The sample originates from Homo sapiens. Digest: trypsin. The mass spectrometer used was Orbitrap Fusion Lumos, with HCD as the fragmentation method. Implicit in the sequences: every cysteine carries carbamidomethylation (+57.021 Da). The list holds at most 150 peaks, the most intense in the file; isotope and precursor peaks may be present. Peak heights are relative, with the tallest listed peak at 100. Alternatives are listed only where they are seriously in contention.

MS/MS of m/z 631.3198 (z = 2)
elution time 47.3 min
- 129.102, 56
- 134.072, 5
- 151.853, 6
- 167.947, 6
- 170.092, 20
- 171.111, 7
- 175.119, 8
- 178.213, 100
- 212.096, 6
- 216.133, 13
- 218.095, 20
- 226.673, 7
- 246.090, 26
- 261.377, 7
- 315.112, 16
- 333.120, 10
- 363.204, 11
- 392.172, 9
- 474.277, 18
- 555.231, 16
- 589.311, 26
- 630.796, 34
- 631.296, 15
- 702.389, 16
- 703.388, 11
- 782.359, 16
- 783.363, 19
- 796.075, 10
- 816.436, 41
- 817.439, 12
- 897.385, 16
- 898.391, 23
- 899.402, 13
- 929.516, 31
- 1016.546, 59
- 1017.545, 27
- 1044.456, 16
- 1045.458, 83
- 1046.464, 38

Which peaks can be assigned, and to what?
175.119 (y1), 218.095 (a2), 246.090 (b2), 315.112 (b3-H2O), 333.120 (b3), 474.277 (y3), 589.311 (y4), 702.389 (y5), 703.388 (y5 13C), 816.436 (y6), 817.439 (y6 13C), 929.516 (y7), 1016.546 (y8), 1017.545 (y8 13C)

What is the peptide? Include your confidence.
NMSLNIDGK[GG]R
Confidence: 0.99